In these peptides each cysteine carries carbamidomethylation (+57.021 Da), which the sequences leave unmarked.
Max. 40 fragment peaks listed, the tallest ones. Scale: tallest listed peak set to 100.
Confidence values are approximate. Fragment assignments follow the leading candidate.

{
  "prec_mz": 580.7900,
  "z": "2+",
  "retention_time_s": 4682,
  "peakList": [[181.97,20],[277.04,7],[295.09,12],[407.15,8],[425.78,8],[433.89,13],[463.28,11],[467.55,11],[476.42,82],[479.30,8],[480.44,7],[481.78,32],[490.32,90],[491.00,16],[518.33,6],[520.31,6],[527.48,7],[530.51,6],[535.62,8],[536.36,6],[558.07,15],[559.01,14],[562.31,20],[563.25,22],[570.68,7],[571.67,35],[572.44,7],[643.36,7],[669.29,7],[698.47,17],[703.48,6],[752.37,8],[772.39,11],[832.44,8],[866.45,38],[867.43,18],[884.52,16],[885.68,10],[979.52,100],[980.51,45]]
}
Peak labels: 181.97 is y1 +Y, 295.09 is y2 +I, 463.28 is y4 +PA, 884.52 is y8, 277.04 is b2 +FE, 698.47 is b6, 866.45 is b8 +PA, 433.89 is b8++, 979.52 is b9 +I, 490.32 is b9++, 571.67 is parent-H2O++, 885.68 is y8 13C, 980.51 is b9 13C
Peptide matches:
1. FENGHLPAIY (moderate)
Observed mass: 1159.565 Da

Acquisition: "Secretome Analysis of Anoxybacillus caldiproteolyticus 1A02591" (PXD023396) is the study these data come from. This one is from Thermaerobacillus caldiproteolyticus. Sample conditions: strain: 1A02591; material: culture supernatant (secretome); medium: casein medium (0.3% casein, 0.2% yeast extract, artificial seawater, pH 7.5); time: 12 h growth at 55°C; extract: TCA/acetone precipitated proteins, trypsin digest; genome: JAEILW000000000. Proteins were digested with trypsin. Acquired on LTQ Orbitrap Elite with CID. Fragment m/z values are accurate only to about 0.5.